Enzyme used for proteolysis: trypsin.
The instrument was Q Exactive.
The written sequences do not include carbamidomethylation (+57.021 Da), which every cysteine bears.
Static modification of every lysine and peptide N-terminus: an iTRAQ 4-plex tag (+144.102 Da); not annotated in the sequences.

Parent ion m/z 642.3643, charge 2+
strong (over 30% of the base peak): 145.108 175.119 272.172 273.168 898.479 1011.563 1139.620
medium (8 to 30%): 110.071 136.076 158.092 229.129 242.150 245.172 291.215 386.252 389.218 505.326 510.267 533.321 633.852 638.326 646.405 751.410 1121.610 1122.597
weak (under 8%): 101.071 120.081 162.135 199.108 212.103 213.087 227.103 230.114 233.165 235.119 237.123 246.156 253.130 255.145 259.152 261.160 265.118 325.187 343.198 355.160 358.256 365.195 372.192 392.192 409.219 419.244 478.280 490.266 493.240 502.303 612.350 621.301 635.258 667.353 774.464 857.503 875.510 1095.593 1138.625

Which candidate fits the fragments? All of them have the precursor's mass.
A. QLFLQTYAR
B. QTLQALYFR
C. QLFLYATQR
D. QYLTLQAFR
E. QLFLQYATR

It's A: QLFLQTYAR.

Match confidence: 99%
Ions assigned: 1011.563: y8, 175.119: y1, 898.479: y7, 273.168: b1, 145.108: intact tag, 751.410: y6, 533.321: b3, 136.076: immonium Y, 386.252: b2, 633.852: precursor-NH3^2, 638.326: y5, 245.172: a1, 646.405: b4, 510.267: y4, 389.218: FLQ internal, 229.129: y2-NH3, 505.326: a3, 242.150: LQ internal, 158.092: y1-NH3, 774.464: b5, 120.081: immonium F, 261.160: LF internal, 857.503: b6-H2O, 392.192: y3-NH3, 621.301: y5-NH3, 409.219: y3, 246.156: y2, 212.103: QT-H2O internal, 233.165: LF-CO internal, 493.240: y4-NH3, 101.071: immonium Q, 265.118: TY internal, 237.123: TY-CO internal, 358.256: a2, 343.198: LQT internal, 325.187: LQT-H2O internal, 502.303: LFLQ internal, 230.114: QT internal, 875.510: b6, 490.266: FLQT internal